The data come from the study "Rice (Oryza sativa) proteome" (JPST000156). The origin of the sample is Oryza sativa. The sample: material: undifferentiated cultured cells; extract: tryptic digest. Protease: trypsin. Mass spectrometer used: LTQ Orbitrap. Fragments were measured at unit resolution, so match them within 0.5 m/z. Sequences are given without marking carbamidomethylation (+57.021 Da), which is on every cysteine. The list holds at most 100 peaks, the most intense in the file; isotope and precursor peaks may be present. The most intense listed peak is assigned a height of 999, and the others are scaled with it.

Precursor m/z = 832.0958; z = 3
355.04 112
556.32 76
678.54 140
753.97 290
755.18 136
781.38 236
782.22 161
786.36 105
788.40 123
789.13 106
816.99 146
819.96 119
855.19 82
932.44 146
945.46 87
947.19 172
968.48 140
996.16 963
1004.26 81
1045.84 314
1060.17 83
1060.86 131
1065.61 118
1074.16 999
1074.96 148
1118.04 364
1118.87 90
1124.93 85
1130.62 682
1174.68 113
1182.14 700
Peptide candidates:
  FSIGVEDFEDLKNDVVQALDKI (confident)
Modifications: none; Formula: C112H176N26O38; Theoretical neutral mass: 2493.2639 Da; Cleavages seen: 11 of 21; Measured neutral mass: 2493.266 Da
Peak labels: 786.36 (y7) | 678.54 (y12²⁺) | 996.16 (y17²⁺) | 1045.84 (y18²⁺) | 1074.16 (y19²⁺) | 1130.62 (y20²⁺) | 855.19 (b15²⁺) | 968.48 (b17²⁺) | 1004.26 (b18²⁺) | 1060.86 (b19²⁺) | 1118.04 (b20²⁺) | 1182.14 (b21²⁺) | 788.40 (b21³⁺)